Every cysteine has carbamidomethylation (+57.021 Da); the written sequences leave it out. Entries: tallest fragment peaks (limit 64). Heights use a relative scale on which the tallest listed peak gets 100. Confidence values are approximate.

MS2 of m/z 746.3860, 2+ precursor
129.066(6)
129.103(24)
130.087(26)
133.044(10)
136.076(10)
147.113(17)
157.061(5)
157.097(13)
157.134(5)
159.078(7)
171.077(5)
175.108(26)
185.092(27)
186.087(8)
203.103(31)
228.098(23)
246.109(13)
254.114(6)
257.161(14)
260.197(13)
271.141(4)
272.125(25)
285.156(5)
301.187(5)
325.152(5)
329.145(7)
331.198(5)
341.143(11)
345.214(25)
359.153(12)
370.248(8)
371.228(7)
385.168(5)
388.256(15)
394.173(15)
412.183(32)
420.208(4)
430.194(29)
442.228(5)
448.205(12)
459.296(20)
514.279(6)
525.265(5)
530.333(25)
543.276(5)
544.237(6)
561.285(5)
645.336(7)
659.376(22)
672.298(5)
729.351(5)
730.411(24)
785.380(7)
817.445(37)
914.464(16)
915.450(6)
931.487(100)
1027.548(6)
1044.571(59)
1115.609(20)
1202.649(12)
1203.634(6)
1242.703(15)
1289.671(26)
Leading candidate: TTSSAINSAEAAQLK 99%
Chemical formula: C61H106N18O25; Calculated mass: 1490.7577 Da; Matched intensity: 74%; Cleavages seen: 13 of 14; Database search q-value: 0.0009; From protein: leucine--tRNA ligase (SMACR_08166, A0A8S8ZKG9); Protein positions: 950-964; Protein's organism: Sordaria macrospora; Measured neutral mass: 1490.757 Da; Order taken from the database: none
Marked peaks:
129.066(6) (none)
129.103(24) (y(1)-H2O)
130.087(26) (y(1)-NH3)
133.044(10) (none)
136.076(10) (none)
147.113(17) (y(1))
157.061(5) (none)
157.097(13) (none)
157.134(5) (none)
159.078(7) (int SA)
171.077(5) (none)
175.108(26) (a(2))
185.092(27) (b(2)-H2O)
186.087(8) (none)
203.103(31) (b(2))
228.098(23) (int SSA-H2O)
246.109(13) (int SSA)
254.114(6) (none)
257.161(14) (none)
260.197(13) (y(2))
271.141(4) (int AAQ)
272.125(25) (b(3)-H2O)
285.156(5) (none)
301.187(5) (none)
325.152(5) (none)
329.145(7) (none)
331.198(5) (none)
341.143(11) (none)
345.214(25) (none)
359.153(12) (b(4)-H2O)
370.248(8) (y(3)-H2O)
371.228(7) (y(3)-NH3)
385.168(5) (none)
388.256(15) (y(3))
394.173(15) (none)
412.183(32) (none)
420.208(4) (a(5))
430.194(29) (b(5)-H2O)
442.228(5) (none)
448.205(12) (b(5))
459.296(20) (y(4))
514.279(6) (y(10)-NH3²⁺)
525.265(5) (none)
530.333(25) (y(5))
543.276(5) (b(6)-H2O)
544.237(6) (none)
561.285(5) (b(6))
645.336(7) (y(13)²⁺)
659.376(22) (y(6))
672.298(5) (none)
729.351(5) (none)
730.411(24) (y(7))
785.380(7) (none)
817.445(37) (y(8))
914.464(16) (y(9)-NH3)
915.450(6) (none)
931.487(100) (y(9))
1027.548(6) (y(10)-NH3)
1044.571(59) (y(10))
1115.609(20) (y(11))
1202.649(12) (y(12))
1203.634(6) (none)
1242.703(15) (none)
1289.671(26) (y(13))

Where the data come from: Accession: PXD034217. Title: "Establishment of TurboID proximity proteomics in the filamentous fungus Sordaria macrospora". This sample is of Sordaria macrospora origin. Experimental condition: material: mycelium; medium: Sordaria Westergaard's medium with 50 nM biotin and 40 mg/L arginine; time: 4 days growth; treatment: biotin boost 10 µM, 30 min; extract: biotin affinity purification (Strep-Tactin). Proteins were subjected to digestion with trypsin. MS used: Q Exactive HF. Fragments with a clear isotope pattern were recalculated as singly charged ions.